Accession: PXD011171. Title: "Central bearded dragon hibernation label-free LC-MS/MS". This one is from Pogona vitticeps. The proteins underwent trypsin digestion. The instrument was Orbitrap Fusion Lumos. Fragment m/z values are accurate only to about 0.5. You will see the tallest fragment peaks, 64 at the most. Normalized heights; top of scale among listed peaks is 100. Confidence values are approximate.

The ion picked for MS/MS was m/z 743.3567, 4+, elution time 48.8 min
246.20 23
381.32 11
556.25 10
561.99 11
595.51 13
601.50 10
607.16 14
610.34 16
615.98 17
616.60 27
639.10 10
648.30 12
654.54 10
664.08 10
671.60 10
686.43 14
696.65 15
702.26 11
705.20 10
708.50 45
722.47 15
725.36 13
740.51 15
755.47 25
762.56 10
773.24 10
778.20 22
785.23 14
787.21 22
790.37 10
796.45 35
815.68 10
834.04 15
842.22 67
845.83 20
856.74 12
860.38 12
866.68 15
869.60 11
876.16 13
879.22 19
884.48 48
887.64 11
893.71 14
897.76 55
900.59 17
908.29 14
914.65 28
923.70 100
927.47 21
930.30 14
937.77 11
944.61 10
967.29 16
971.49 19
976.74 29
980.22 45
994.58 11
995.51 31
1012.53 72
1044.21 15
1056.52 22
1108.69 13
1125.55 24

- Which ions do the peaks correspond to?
  923.70 → b16++
1012.53 → y8
842.22 → b15++
884.48 → y7
980.22 → b17++
995.51 → y8-NH3
755.47 → y6
1125.55 → y9
246.20 → a2
1044.21 → b18++
785.23 → b14++
1108.69 → b19++
725.36 → b7
595.51 → y5
381.32 → y3
937.77 → y24+++

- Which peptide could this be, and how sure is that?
  C(+57.02)LEGAGHKYKPTPENYLQEC(+57.02)TLYAK
Confidence: near certain, 99%